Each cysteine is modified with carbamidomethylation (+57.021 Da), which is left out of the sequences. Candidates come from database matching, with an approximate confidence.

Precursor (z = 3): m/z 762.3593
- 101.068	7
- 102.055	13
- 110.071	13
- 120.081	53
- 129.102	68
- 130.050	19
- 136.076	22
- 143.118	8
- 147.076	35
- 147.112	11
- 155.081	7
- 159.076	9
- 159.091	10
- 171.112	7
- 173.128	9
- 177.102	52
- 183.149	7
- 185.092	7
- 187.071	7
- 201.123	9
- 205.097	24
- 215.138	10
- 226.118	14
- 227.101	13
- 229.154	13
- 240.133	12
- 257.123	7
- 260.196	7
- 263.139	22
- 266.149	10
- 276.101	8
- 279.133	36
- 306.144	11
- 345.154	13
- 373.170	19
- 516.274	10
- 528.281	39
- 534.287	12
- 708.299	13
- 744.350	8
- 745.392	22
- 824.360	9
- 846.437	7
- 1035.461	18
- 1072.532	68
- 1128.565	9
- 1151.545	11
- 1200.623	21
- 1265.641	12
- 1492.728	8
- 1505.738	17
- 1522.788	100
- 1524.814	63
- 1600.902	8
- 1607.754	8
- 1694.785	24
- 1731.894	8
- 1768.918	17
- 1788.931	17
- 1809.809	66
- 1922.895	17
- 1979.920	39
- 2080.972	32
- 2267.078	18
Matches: {"GFTGIDSDYEKPETPECVLK": 0.99}
Mods: only the fixed ones
Chemical formula: C100H153N23O36S
Calculated monoisotopic mass: 2284.0569 Da
Mass error: -0.4 ppm
Share of listed intensity explained: 47%
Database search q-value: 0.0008
Stretches of unproven order: G1-F2, Y9-E10, P12-E13, P15-V18
Peak identities: 147.112 [y1] | 260.196 [y2] | 745.392 [y6] | 846.437 [y7] | 1072.532 [y9] | 1200.623 [y10] | 1492.728 [y12] | 1607.754 [y13] | 1694.785 [y14] | 1809.809 [y15] | 1922.895 [y16] | 1979.920 [y17] | 2080.972 [y18] | 205.097 [b2] | 306.144 [b3] | 129.102 [y1-18] | 345.154 [b4-18] | 177.102 [a2] | 373.170 [internal GIDS] | 102.055 [imm(E)] | 120.081 [imm(F)] | 136.076 [imm(Y)]

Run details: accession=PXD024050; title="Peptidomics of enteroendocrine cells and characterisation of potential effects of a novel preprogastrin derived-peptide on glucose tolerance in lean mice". Species: Mus musculus. No protease was added before measurement. Tandem mass spectra were obtained on Q Exactive.